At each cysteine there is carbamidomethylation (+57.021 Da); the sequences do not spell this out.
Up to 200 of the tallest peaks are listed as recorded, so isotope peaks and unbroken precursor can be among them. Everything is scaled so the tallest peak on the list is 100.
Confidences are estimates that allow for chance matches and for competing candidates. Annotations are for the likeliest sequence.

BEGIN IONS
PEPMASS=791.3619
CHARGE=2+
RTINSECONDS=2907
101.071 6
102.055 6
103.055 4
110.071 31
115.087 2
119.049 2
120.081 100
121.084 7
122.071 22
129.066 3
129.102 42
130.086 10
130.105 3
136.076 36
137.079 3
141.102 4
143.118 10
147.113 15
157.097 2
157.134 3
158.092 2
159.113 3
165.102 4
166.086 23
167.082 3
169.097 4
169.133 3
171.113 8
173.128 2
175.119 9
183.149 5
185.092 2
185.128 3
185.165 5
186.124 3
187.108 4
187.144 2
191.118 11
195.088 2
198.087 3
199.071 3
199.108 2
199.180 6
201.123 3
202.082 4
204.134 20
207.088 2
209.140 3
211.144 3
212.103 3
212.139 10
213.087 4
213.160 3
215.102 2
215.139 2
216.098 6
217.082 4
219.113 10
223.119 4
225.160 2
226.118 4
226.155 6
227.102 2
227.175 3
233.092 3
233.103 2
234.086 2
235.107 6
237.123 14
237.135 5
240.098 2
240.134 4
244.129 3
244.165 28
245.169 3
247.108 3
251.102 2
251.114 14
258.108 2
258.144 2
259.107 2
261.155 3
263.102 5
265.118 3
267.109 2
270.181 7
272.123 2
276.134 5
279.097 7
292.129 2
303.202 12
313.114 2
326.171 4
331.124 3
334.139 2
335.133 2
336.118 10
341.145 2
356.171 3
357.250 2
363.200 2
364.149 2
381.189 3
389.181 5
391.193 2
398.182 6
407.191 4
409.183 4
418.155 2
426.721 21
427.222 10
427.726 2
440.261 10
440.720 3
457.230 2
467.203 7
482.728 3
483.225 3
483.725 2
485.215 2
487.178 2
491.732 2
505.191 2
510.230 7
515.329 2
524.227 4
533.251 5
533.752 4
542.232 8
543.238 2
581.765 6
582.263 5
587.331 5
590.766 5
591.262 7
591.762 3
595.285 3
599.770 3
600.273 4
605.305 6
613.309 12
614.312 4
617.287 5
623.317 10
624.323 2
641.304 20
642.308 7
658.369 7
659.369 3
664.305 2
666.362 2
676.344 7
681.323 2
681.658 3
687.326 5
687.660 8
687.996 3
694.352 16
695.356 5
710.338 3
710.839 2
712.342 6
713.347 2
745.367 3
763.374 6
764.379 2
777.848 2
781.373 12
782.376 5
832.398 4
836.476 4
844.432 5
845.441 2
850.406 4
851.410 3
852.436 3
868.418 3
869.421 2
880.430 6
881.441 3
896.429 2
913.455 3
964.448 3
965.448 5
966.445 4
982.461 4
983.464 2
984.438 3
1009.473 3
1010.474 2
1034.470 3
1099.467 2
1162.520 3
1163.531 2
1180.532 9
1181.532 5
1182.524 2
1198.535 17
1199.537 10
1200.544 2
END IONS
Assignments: 110.071 imm(H), 120.081 imm(F), 121.084 imm(F)+i, 166.086 y1, 187.108 a2, 215.102 b2, 219.113 y2-H2O, 237.123 y2, 244.129 a3, 272.123 b3, 313.114 int. NTD-H2O, 331.124 int. NTD, 334.139 int. DFA, 364.149 int. TDF, 381.189 a4, 391.193 b8²⁺, 409.183 b4, 418.155 int. SNTD, 482.728 b10-H2O²⁺, 483.225 b10-NH3²⁺, 483.725 b10-NH3²⁺+i, 491.732 b10²⁺, 510.230 b5, 533.251 b11-H2O²⁺, 533.752 b11-H2O²⁺+i, 590.766 b12-H2O²⁺, 591.262 b12-NH3²⁺, 591.762 b12-NH3²⁺+i, 599.770 b12²⁺, 600.273 y5, 605.305 b6-H2O, 623.317 b6, 624.323 b6+i, 664.305 b13-H2O²⁺, 676.344 b7-H2O, 694.352 b7, 695.356 b7+i, 763.374 b8-H2O, 764.379 b8-H2O+i, 850.406 b9-H2O, 851.410 b9-H2O+i, 868.418 b9, 869.421 b9+i, 964.448 b10-H2O, 982.461 b10, 983.464 b10+i, 1180.532 b12-H2O, 1181.532 b12-H2O+i, 1198.535 b12, 1199.537 b12+i, 1200.544 b12+2i
Proposed peptides: {"VDGHTLASSNTDFAF": 0.99}
Modifications: none
Molecular formula: C69H100N18O25
Theoretical neutral mass: 1580.7107 Da
Intensity explained: 33%
Bond coverage: 12 of 14
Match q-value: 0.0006
Observed mass: 1580.709 Da
Stretches of unproven order: V1-D2, T11-D12

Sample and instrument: Protease: trypsin. The measurements were made on Q Exactive HF-X.